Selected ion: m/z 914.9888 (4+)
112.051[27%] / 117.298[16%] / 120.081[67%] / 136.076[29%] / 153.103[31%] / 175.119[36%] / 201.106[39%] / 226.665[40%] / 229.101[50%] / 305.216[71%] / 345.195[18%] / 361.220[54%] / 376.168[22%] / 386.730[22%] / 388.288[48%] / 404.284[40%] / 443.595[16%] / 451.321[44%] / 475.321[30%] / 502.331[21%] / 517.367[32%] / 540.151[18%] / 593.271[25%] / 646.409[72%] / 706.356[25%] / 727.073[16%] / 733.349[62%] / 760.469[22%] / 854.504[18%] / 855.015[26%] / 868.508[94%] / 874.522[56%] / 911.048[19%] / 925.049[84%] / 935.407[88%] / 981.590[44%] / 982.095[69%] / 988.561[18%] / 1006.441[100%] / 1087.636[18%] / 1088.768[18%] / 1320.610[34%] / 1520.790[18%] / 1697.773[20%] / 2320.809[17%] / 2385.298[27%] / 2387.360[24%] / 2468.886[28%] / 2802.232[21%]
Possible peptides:
  (+304.21)-VLELDNVK(+304.21)SEIIPMFSNLASDEQDSVR 99%
Molecular formula: C147[13C]14H264N36[15N]4O53S; Calculated mass: 3655.9264 Da; Error: -0.1 ppm; Explained intensity: 64%; Bond coverage: 16 of 26; From protein: Serine/threonine-protein phosphatase 2A 65 kDa regulatory subunit A alpha isoform (PPP2R1A, P30153); Protein positions: 195-221; Species: Homo sapiens; Precursor neutral mass: 3655.926 Da; Residues the ladder does not order: L4-D5, S9-E10, P13-F15, S16-L18, S20-D21, E22-D24, S25-V26
Marked peaks:
112.051[27%] ? / 117.298[16%] ? / 120.081[67%] imm(F) / 136.076[29%] ? / 153.103[31%] ? / 175.119[36%] y1 / 201.106[39%] int PM-CO / 226.665[40%] ? / 229.101[50%] int PM / 305.216[71%] tag ion / 345.195[18%] ? / 361.220[54%] y3 / 376.168[22%] int PMF / 386.730[22%] ? / 388.288[48%] ? / 404.284[40%] b1 / 443.595[16%] ? / 451.321[44%] ? / 475.321[30%] ? / 502.331[21%] ? / 517.367[32%] b2 / 540.151[18%] ? / 593.271[25%] ? / 646.409[72%] b3 / 706.356[25%] ? / 727.073[16%] ? / 733.349[62%] y6 / 760.469[22%] b8^2+ / 854.504[18%] ? / 855.015[26%] ? / 868.508[94%] b10^2+ / 874.522[56%] b5 / 911.048[19%] ? / 925.049[84%] b11^2+ / 935.407[88%] y8 / 981.590[44%] b12^2+ / 982.095[69%] b12^2+ isotope / 988.561[18%] b6 / 1006.441[100%] y9 / 1087.636[18%] b7 / 1088.768[18%] ? / 1320.610[34%] y12 / 1520.790[18%] ? / 1697.773[20%] ? / 2320.809[17%] ? / 2385.298[27%] ? / 2387.360[24%] ? / 2468.886[28%] ? / 2802.232[21%] ?

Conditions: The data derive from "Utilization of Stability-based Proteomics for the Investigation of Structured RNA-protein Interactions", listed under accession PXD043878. Organism of origin: Homo sapiens. Sample conditions: strain: LNCaP; material: nuclear lysate. Proteolysis was carried out with trypsin. Acquisition: HCD on Orbitrap Exploris 480.